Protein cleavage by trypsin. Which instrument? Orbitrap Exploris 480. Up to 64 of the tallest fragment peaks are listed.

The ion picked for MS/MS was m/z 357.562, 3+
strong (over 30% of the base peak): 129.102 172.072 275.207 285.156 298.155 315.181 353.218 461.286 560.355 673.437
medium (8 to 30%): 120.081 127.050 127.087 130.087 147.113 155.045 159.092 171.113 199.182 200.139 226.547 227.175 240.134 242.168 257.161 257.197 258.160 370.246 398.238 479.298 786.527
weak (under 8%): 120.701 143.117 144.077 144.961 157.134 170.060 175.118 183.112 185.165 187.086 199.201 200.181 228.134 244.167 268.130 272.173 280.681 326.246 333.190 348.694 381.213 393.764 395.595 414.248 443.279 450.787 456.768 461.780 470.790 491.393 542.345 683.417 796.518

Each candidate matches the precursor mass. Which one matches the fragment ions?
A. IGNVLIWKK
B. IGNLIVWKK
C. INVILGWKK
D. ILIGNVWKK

IGNLIVWKK, option B. Matched b and y ion counts: 9 for A, 13 for B, 5 for C and 7 for D.

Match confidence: 99%
Annotated peaks: 285.156 b3; 172.072 GN internal; 560.355 y4; 129.102 y1-H2O; 275.207 y2; 673.437 y5; 461.286 y3; 315.181 WK internal; 370.246 a4; 159.092 imm(W); 147.113 y1; 398.238 b4; 200.139 NL-CO internal; 786.527 y6; 257.161 a3; 199.182 LI-CO internal; 130.087 y1-NH3; 479.298 y8++; 257.197 y2-H2O; 171.113 b2; 227.175 LI internal; 228.134 NL internal; 381.213 b4-NH3; 393.764 y6++; 144.077 GN-CO internal; 143.117 a2; 268.130 b3-NH3; 280.681 y4++; 450.787 y7++; 414.248 VWK internal; 443.279 y3-H2O; 542.345 y4-H2O; 326.246 LIV internal